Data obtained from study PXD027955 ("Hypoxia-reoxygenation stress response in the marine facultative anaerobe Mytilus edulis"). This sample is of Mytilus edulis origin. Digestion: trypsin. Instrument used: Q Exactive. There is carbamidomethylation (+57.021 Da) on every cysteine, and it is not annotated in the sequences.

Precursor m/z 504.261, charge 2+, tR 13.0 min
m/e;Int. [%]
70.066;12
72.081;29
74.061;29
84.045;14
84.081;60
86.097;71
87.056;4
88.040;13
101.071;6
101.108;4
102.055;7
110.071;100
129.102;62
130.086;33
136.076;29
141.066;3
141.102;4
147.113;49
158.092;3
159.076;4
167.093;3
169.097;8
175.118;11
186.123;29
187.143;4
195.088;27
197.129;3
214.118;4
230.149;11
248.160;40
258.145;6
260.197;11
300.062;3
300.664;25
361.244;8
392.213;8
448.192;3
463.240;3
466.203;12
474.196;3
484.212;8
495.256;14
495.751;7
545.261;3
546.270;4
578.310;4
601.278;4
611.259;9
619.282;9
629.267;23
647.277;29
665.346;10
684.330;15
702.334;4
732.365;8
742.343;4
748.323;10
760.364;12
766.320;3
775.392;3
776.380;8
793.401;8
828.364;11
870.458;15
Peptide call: HGTTSYITK
Estimated confidence: almost certain
Monoisotopic mass: 1006.5084 Da | Backbone bonds with an ion: 6 of 8 | Protein's organism: Mytilus edulis | Observed mass: 1006.507 Da | Order not shown by the fragments: T3-S5
Assigned peaks: 147.113 is y1+ +K; 248.160 is y2+ +T; 361.244 is y3+ +I; 870.458 is y8+; 195.088 is b2+ +HG; 484.212 is b5+ +TTS; 647.277 is b6+ +Y; 760.364 is b7+ +I; 129.102 is y1-H2O+; 130.086 is y1-NH3+; 230.149 is y2-H2O+; 466.203 is b5-H2O+; 629.267 is b6-H2O+; 742.343 is b7-H2O+; 167.093 is a2+; 619.282 is a6+; 732.365 is a7+; 495.256 is p-H2O++; 495.751 is p-NH3++; 141.066 is int. GT-H2O; 159.076 is int. GT; 74.061 is immonium T; 84.081 is immonium K-NH3; 86.097 is immonium L/I; 101.108 is immonium K; 110.071 is immonium H; 136.076 is immonium Y